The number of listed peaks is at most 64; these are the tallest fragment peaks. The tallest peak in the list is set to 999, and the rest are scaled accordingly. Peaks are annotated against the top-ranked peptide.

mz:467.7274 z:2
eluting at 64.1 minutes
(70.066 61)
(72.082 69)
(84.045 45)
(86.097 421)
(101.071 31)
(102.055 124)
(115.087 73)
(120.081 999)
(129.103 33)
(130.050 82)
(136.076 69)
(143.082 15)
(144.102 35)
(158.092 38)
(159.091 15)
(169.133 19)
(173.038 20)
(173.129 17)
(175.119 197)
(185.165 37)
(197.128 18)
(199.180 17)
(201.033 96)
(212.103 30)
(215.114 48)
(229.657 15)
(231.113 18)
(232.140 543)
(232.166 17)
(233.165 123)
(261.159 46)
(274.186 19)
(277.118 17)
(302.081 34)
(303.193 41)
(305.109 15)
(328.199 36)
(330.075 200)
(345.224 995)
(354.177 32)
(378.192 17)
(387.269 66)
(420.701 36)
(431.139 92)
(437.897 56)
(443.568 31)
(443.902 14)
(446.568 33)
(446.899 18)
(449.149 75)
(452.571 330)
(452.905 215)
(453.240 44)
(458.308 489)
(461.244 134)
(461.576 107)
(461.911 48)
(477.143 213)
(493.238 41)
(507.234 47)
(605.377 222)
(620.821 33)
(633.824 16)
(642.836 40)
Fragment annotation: 175.119 = y(1) +R, 232.140 = y(2) +G, 345.224 = y(3) +I, 458.308 = y(4) +I, 229.657 = y(4)++, 605.377 = y(5) +F, 303.193 = y(5)++, 201.033 = b(2) +C(pyrocam)G, 330.075 = b(3) +E, 477.143 = b(4) +F, 158.092 = y(1)-NH3, 215.114 = y(2)-NH3, 328.199 = y(3)-NH3, 173.038 = a(2), 302.081 = a(3), 449.149 = a(4), 233.165 = int FI-CO, 261.159 = int FI, 277.118 = int EF, 84.045 = immonium E-H2O, 86.097 = immonium L/I, 102.055 = immonium E, 120.081 = immonium F
Interpretation: C(pyrocam)GEFIIGR - 75%

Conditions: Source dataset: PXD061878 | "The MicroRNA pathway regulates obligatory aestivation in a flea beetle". The analysed material came from Psylliodes chrysocephalus. Experimental condition: material: whole body, adult females (pool of 4). Proteolysis was carried out with trypsin. Fragmentation was carried out by HCD, with Q Exactive as the instrument.